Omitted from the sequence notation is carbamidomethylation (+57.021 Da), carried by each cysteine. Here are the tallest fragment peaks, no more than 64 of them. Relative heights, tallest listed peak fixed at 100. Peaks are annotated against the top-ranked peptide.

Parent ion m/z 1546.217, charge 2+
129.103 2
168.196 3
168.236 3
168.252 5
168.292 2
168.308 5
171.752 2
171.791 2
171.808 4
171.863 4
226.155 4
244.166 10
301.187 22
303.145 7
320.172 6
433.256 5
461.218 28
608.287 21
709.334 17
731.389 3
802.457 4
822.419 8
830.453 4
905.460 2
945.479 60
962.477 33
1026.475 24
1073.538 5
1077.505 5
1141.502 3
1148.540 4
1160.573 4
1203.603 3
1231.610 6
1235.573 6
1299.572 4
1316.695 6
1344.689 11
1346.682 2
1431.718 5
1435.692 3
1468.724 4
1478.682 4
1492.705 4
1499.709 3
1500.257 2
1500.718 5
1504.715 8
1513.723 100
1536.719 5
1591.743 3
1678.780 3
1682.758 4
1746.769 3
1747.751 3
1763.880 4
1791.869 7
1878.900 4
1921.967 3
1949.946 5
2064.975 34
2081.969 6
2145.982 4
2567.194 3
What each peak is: 244.166: y2 +PK, 301.187: y3 +G, 461.218: y4 +C, 608.287: y5 +F, 709.334: y6 +T, 822.419: y7 +L, 1026.475: y9 +GM[Oxidation], 1141.502: y10 +D, 1299.572: y12 +SA, 320.172: b2 +YR, 433.256: b3 +L, 731.389: b6 +PSN, 830.453: b7 +V, 945.479: b8 +D, 1073.538: b9 +Q, 1160.573: b10 +S, 1231.610: b11 +A, 1344.689: b12 +L, 1431.718: b13 +S, 1591.743: b14 +C, 1678.780: b15 +S, 1791.869: b16 +L, 1878.900: b17 +S, 1949.946: b18 +A, 2064.975: b19 +D, 129.103: y1-H2O, 226.155: y2-H2O, 905.460: y8-CH4SO, 962.477: y9-CH4SO, 1077.505: y10-CH4SO, 1148.540: y11-CH4SO, 1235.573: y12-CH4SO, 1435.692: y14-CH4SO, 1682.758: y16-CH4SO, 2081.969: y20-CH4SO, 303.145: b2-NH3, 802.457: a7, 1316.695: a12, 1763.880: a16, 1513.723: parent-CH4SO²⁺, 1536.719: parent-H2O²⁺
Possible peptides:
* YRLPSNVDQSALSCSLSADGM[Oxidation]LTFCGPK isolated at M+1 | 99%
Modifications: oxidation on M21
Intensity explained: 86%
Protein: Alpha-crystallin A chain (CRYAA, P02489)
Location: 118-145
Organism: Homo sapiens
Precursor neutral mass: 3090.419 Da (M+1 peak)
Stretches of unproven order: Y1-R2, P4-N6, G20-M21, P27-K28

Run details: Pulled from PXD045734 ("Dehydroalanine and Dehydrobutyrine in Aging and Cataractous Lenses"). Sample source (organism): Homo sapiens. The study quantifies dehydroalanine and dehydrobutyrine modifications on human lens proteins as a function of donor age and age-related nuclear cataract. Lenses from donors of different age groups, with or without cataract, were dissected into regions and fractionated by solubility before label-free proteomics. Lens regions homogenized and split into water-soluble, urea-soluble and urea-insoluble fractions; reduced, alkylated, trypsin-digested, STAGE-tip cleaned; nanoLC C18 90-min gradient, Q Exactive Plus, data-dependent HCD MS/MS. Experimental condition: material: lens fiber cells; extract: urea-soluble fraction. Protease: trypsin. Method used for fragmentation: HCD.